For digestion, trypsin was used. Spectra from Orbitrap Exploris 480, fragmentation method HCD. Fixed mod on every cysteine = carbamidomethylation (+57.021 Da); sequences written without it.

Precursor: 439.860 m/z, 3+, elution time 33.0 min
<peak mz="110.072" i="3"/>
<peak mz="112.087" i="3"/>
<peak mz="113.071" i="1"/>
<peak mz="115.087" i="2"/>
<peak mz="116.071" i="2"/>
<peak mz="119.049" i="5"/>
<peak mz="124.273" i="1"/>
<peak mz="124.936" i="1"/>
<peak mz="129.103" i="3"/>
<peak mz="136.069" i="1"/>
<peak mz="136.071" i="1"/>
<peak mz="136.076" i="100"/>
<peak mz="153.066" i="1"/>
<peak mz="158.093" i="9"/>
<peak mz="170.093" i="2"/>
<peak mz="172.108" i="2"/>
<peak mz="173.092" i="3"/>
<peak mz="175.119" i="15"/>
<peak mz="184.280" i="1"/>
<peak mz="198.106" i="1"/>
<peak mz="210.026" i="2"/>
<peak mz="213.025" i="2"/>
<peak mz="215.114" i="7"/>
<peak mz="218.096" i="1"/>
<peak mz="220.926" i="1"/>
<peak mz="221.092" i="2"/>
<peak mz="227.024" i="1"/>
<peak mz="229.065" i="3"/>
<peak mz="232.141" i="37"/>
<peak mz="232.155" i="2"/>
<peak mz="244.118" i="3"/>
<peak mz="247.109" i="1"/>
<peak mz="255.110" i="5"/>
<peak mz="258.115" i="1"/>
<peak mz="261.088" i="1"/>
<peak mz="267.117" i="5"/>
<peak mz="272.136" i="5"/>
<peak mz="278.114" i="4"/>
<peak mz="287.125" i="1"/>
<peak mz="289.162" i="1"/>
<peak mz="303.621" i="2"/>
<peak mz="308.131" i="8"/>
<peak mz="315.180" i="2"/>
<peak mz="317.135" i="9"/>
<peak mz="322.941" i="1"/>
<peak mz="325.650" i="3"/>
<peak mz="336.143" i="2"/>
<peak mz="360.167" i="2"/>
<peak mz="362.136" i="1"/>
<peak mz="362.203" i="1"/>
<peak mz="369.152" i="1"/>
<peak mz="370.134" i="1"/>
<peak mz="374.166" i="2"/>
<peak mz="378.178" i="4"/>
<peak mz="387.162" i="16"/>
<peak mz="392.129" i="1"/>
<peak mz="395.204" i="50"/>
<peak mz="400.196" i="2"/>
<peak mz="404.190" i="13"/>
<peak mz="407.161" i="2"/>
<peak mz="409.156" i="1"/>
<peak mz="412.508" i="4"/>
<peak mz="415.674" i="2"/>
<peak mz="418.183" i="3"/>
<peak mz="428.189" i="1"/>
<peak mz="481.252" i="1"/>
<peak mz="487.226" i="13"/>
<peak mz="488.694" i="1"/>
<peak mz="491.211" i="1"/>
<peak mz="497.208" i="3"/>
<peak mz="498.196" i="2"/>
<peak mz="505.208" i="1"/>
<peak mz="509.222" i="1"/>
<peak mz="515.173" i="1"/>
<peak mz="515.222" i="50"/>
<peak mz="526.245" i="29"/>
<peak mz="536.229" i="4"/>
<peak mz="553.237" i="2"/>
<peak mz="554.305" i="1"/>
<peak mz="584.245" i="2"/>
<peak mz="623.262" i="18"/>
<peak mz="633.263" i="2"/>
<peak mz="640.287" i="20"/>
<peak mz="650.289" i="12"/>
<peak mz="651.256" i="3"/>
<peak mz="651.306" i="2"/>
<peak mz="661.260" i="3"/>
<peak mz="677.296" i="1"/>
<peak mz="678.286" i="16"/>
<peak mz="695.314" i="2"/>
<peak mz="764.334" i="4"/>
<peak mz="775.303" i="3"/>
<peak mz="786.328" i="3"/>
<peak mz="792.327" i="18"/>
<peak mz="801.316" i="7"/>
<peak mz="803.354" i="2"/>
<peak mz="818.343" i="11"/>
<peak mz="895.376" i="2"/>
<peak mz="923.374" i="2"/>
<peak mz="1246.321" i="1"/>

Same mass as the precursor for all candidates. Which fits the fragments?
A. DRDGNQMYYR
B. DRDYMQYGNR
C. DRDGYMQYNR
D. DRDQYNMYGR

Candidate D: DRDQYNMYGR.

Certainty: confident, 99%
Explained peaks:
112.087	Imm-R-NH3
136.076	Imm-Y
158.093	y1-NH3
175.119	y1
198.106	y3++
215.114	y2-NH3
221.092	internal YG
232.141	y2
255.110	b2-NH3
258.115	b4++
272.136	b2
278.114	internal YN
369.152	b3-H2O
370.134	b3-NH3
378.178	y3-NH3
387.162	b3
395.204	y3
400.196	internal RDQ
409.156	internal YNM
487.226	a4
497.208	b4-H2O
498.196	b4-NH3
509.222	y4-NH3
515.222	b4
526.245	y4
623.262	y5-NH3
640.287	y5
650.289	a5
661.260	b5-NH3
678.286	b5
764.334	a6
775.303	b6-NH3
786.328	y6-NH3
792.327	b6
803.354	y6
895.376	a7
923.374	b7